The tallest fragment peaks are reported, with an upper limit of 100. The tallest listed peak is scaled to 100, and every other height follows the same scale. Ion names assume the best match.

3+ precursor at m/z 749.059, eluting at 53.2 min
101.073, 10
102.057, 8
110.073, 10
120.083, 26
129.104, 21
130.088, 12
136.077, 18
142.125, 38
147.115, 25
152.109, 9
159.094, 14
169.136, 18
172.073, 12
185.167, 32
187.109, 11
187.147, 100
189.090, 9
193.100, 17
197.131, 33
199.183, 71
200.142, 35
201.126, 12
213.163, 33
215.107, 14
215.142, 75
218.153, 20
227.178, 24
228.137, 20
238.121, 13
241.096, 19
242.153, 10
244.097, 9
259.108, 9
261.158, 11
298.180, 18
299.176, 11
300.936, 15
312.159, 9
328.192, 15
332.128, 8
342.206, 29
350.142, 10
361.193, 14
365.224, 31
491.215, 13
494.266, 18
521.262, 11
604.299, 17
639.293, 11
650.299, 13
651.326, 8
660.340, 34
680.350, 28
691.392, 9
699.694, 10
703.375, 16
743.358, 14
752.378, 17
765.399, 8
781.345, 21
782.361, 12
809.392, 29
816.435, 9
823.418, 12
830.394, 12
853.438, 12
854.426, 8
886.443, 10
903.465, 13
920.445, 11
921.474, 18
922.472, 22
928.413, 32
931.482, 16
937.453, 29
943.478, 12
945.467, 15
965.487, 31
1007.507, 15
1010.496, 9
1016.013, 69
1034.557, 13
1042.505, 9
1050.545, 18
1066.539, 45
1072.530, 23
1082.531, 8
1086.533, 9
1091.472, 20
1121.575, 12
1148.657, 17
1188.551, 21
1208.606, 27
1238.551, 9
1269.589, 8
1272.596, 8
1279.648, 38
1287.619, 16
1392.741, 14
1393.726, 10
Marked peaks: y1 +K (147.12) | y2 +A (218.15) | y3 +F (365.22) | y4 +E (494.27) | y5 +W (680.35) | y6 +E (809.39) | y7 +Q (937.45) | y8 +L (1050.55) | y9 +A (1121.58) | y10 +S (1208.61) | y11 +A (1279.65) | y12 +L (1392.74) | y13(2+) +H (765.40) | y17(2+) (965.49) | y18(2+) +T (1016.01) | y19(2+) +T (1066.54) | b2 +IT (215.14) | y1-H2O (129.10) | y1-NH3 (130.09) | y2-H2O (200.14) | y2-NH3 (201.13) | y18-NH3(2+) (1007.51) | b2-H2O (197.13) | b3-H2O (298.18) | a2 (187.15) | Q immonium (101.07) | E immonium (102.06) | H immonium (110.07) | F immonium (120.08) | W immonium (159.09)
Shortlist:
1. ITTSGQQHLASALQEWEFAK (confident, 99%)
Monoisotopic mass: 2244.1175 Da | Intensity explained: 43% | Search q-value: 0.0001 | Protein: PadR family transcriptional regulator (C122C_0668, A0A9Q3XSP7) | Organism: Leuconostoc gasicomitatum | Neutral mass: 2244.155 Da
Likely also present: NGSFYFMEMNTR/2 at m/z 748.83, with b2 (172.07) | b3 (259.11) | y5 (650.30) | y6 (781.35) | y7 (928.41) | y8 (1091.47) | y9 (1238.55)

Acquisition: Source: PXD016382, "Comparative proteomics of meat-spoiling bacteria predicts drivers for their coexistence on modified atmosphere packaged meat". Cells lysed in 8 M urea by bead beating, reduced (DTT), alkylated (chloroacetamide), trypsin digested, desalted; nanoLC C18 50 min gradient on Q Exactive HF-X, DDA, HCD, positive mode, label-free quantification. The sample: material: bacterial cells; medium: meat simulation medium; time: exponential growth phase. Proteins were cut into peptides with trypsin. Instrument: Q Exactive HF-X (fragmentation by HCD).